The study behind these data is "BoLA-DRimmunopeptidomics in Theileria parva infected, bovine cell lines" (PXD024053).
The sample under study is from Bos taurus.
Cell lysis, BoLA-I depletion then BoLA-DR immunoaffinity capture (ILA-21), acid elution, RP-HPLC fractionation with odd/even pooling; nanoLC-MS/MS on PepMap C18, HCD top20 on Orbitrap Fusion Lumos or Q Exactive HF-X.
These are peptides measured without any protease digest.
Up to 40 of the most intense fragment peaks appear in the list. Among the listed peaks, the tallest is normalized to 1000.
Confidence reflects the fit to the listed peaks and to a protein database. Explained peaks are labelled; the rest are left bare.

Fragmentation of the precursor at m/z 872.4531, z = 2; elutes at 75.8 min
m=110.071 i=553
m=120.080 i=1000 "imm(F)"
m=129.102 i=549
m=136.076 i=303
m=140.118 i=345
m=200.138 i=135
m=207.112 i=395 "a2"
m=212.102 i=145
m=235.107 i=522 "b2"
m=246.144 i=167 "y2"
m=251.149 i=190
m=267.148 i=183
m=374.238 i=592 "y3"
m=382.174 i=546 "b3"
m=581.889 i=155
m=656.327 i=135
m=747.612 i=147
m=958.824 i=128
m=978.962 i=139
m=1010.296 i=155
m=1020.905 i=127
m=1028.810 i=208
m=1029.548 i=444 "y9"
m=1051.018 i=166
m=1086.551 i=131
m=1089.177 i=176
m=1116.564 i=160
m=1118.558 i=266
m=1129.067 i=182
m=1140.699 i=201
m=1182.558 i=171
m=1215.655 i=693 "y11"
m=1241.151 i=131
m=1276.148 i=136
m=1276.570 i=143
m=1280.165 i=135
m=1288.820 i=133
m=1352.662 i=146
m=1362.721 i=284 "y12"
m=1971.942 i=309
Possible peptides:
#1 SFFFSVEQDIAVKNL, good
Chemical formula: C82H122N18O24; Monoisotopic mass: 1742.8879 Da; Error: +2.1 ppm; Cleavages seen: 6 of 14; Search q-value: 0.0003; From protein: Pregnancy zone protein (LOC506828, F1MJK3); Position in protein: 1443-1457; Measured neutral mass: 1742.892 Da; Order not fixed by the main ion series: S1-F2, S5-V6, E7-V12, N14-L15